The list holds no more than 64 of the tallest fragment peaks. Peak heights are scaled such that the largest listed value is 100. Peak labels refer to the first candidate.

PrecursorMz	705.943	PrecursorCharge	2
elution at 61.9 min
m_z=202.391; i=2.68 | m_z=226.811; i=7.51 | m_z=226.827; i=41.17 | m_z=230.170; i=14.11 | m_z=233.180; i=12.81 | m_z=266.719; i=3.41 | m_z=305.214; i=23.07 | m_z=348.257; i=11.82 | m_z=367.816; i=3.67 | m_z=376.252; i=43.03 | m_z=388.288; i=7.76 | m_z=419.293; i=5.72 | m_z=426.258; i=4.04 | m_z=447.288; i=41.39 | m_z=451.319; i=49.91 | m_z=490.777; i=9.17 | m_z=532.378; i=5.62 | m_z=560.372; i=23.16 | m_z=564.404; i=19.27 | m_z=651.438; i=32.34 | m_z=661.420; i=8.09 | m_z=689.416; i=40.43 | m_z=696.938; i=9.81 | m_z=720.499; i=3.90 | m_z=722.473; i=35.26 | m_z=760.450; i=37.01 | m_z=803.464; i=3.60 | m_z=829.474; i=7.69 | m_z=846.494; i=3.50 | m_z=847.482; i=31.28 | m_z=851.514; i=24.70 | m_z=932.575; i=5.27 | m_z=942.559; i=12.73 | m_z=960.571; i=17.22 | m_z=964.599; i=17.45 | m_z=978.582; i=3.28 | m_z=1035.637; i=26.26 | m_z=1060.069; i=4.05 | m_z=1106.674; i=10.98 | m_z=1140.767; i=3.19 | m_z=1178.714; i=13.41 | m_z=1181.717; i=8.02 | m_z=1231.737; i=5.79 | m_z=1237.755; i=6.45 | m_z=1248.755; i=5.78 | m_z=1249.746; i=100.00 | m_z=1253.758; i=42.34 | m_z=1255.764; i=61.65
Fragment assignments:
m/z 451.319: y1 +K[TMTpro]
m/z 564.404: y2 +L
m/z 651.438: y3 +S
m/z 722.473: y4 +A
m/z 851.514: y5 +E
m/z 426.258: y5^2+
m/z 964.599: y6 +L
m/z 1035.637: y7 +A
m/z 376.252: b1 +[TMTpro]-A
m/z 447.288: b2 +A
m/z 560.372: b3 +L
m/z 689.416: b4 +E
m/z 760.450: b5 +A
m/z 847.482: b6 +S
m/z 960.571: b7 +L
m/z 829.474: b6-H2O
m/z 942.559: b7-H2O
m/z 348.257: a1
m/z 419.293: a2
m/z 532.378: a3
m/z 661.420: a4
m/z 932.575: a7
m/z 696.938: precursor-H2O^2+
m/z 305.214: whole tag
Assignment: [TMTpro]-AALEASLK[TMTpro] (0.99)
Calculated mass: 1409.8739 Da | Backbone bonds with an ion: 7 of 7 | Precursor neutral mass: 1409.871 Da

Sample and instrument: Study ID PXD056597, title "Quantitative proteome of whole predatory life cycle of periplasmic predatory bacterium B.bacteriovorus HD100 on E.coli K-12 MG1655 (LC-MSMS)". Organism of origin: Bdellovibrio bacteriovorus HD100. Sample conditions: strain: HD100 and K-12 MG1655; material: cell pellet; genotype: wild type; medium: Ca/HEPES buffer. Digestion was done with trypsin. The instrument in this experiment was Orbitrap Fusion Lumos.